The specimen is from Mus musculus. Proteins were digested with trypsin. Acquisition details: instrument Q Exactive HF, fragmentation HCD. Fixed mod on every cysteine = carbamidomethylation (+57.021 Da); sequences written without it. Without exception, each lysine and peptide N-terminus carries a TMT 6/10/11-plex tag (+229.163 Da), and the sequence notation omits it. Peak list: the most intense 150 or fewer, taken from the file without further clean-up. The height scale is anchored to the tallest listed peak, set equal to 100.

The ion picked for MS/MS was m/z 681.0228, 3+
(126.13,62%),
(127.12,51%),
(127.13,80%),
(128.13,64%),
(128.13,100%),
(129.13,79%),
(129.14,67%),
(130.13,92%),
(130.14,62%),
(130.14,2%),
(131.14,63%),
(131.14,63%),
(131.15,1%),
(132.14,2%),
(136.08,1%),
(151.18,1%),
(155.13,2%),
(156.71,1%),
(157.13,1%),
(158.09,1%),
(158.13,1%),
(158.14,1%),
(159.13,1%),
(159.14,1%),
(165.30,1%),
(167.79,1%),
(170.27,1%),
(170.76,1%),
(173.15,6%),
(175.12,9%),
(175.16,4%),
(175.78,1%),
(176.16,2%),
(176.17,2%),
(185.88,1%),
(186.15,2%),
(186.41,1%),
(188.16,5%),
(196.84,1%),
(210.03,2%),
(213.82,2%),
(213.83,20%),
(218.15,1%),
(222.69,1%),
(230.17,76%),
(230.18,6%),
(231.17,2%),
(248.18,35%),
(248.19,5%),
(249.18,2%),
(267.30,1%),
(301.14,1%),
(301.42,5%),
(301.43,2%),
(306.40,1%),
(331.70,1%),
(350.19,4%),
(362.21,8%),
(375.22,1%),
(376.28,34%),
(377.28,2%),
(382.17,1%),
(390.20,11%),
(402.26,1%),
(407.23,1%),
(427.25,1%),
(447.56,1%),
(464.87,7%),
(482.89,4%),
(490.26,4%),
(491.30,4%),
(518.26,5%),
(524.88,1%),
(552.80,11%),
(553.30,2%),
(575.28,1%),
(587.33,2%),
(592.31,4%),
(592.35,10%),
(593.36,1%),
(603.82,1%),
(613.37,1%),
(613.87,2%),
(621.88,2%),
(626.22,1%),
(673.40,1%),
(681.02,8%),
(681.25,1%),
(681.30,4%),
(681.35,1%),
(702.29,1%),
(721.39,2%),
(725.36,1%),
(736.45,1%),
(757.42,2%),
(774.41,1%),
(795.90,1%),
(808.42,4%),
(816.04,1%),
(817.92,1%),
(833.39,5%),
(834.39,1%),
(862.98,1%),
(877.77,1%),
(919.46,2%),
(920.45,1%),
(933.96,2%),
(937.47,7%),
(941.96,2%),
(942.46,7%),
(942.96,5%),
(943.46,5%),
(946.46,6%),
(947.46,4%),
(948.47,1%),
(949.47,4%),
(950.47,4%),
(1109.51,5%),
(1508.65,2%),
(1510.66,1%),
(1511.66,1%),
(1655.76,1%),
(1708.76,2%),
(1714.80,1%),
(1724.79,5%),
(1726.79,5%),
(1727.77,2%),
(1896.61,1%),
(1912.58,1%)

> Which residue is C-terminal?
Lysine, K.

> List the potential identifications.
CQGKGDESETDK
Confidence: 0.99

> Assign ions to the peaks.
* 126.13 = reporter
* 127.12 = reporter
* 127.13 = reporter
* 128.13 = reporter
* 128.13 = reporter
* 129.13 = reporter
* 129.14 = reporter
* 130.13 = reporter
* 130.14 = reporter
* 130.14 = reporter
* 131.14 = reporter
* 131.14 = reporter
* 131.15 = reporter
* 132.14 = reporter isotope
* 230.17 = cleaved tag
* 231.17 = cleaved tag isotope
* 362.21 = a1
* 376.28 = y1
* 377.28 = y1 isotope
* 390.20 = b1
* 490.26 = a2
* 491.30 = y2
* 518.26 = b2
* 552.80 = b6++
* 553.30 = b6++ isotope
* 575.28 = b3
* 587.33 = internal GKGD
* 592.35 = y3
* 593.36 = y3 isotope
* 681.02 = prec+++
* 681.35 = prec+++ isotope
* 721.39 = y4
* 725.36 = b9++
* 808.42 = y5
* 817.92 = y11-NH3++
* 833.39 = b11++
* 919.46 = y6-H2O
* 937.47 = y6
* 1109.51 = y8

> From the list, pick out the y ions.
y1, y2, y3, y4, y5, y6 and y8.

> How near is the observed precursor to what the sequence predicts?
From the calculated m/z, 681.0207, an error of +3.1 ppm follows.

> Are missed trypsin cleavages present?
1 in total, after K4.